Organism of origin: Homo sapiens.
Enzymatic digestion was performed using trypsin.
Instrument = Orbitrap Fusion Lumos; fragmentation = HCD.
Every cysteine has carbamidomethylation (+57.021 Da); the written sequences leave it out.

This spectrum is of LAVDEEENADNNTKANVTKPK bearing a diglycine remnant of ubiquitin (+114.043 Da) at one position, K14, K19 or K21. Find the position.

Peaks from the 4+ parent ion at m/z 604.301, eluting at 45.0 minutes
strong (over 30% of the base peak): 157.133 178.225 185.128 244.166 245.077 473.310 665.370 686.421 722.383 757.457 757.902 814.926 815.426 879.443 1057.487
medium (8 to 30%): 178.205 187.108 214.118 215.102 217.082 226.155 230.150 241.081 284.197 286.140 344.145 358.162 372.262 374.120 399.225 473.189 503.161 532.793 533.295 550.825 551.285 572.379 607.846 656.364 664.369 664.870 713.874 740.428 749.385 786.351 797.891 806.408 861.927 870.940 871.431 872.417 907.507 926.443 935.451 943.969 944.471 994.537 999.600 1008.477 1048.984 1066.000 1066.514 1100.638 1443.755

The peptide is LAVDEEENADNNTK[GG]ANVTKPK; the site is K14. It is K14, and not K19, that fits y3 at 372.262, y4 at 473.310 and y7 at 757.457. There is a fit between y2 at 244.166, y4 at 473.310 and y7 at 757.457 and K14, and none between y2 at 244.166, y4 at 473.310 and y7 at 757.457 and K21.

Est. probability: 0.99
Peak labels:
ion	m/z
a2	157.133
b2	185.128
int. VD-CO	187.108
int. NV	214.118
int. VD	215.102
int. DE-CO	217.082
y2-H2O	226.155
int. TK	230.150
y2	244.166
int. DE	245.077
b3	284.197
int. AVD	286.140
int. VDE	344.145
y3	372.262
int. DEE	374.120
b4	399.225
int. VDEE	473.189
y4	473.310
int. DEEE	503.161
y9^2+	550.825
y5	572.379
y10^2+	607.846
y11-NH3^2+	656.364
y11^2+	664.870
y11^2+ isotope	665.370
y6	686.421
y12-NH3^2+	713.874
y12^2+	722.383
y7-NH3	740.428
y13-NH3^2+	749.385
y7	757.457
y13^2+	757.902
b7	786.351
y14-NH3^2+	806.408
y14^2+	814.926
y14^2+ isotope	815.426
y15-NH3^2+	870.940
y15^2+	879.443
y16-NH3^2+	935.451
y16^2+	943.969
y16^2+ isotope	944.471
y8	999.600
y17^2+	1008.477
y18-NH3^2+	1057.487
y18^2+	1066.000
y9	1100.638
y12	1443.755